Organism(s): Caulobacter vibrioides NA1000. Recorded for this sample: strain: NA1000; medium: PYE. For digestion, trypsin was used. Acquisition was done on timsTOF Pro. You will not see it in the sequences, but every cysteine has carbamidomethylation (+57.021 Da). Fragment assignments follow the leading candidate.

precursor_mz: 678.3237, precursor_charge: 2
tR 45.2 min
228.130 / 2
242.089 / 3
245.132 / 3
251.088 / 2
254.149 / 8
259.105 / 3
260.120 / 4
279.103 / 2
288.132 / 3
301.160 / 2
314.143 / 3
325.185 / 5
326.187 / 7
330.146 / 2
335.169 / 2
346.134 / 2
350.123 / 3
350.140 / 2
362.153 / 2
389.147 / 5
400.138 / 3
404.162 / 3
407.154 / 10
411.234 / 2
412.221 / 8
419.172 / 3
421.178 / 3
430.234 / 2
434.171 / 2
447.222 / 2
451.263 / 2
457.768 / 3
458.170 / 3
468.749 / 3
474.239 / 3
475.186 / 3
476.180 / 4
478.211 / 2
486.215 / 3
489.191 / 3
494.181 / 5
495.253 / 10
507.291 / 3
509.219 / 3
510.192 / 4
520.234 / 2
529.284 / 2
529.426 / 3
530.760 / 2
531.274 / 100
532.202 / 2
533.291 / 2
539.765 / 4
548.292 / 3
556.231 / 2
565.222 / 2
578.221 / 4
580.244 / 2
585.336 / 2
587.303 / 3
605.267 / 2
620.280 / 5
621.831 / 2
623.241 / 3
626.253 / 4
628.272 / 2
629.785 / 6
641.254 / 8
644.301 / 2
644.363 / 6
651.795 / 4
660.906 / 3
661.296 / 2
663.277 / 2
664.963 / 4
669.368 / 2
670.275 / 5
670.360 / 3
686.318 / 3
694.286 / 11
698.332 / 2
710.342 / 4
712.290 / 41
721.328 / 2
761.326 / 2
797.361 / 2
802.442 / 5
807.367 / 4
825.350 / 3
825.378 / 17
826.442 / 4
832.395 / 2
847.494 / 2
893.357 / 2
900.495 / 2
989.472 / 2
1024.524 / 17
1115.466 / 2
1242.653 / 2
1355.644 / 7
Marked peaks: 531.274 -> y6, 644.363 -> y7 +I, 407.154 -> b3 +DYQ, 494.181 -> b4 +S, 641.254 -> b5 +F, 712.290 -> b6 +A, 825.378 -> b7 +I, 260.120 -> y3-H2O, 389.147 -> b3-H2O, 476.180 -> b4-H2O, 623.241 -> b5-H2O, 694.286 -> b6-H2O, 807.367 -> b7-H2O, 1355.644 -> prec, 254.149 -> internal-PGV, 325.185 -> internal-PGVA, 412.221 -> internal-PGVAS
Best hit: DYQSFAIPGVAST
Match confidence: 99%
Competing matches: none in contention
Monoisotopic mass: 1354.6405 Da; Explained intensity: 49%; Bond coverage: 5 of 12; Source protein: TonB dependent receptor (CCNA_03615, A0A0H3CDK2); Protein's organism: Caulobacter vibrioides; Order taken from the database: D1-Q3, P8-T13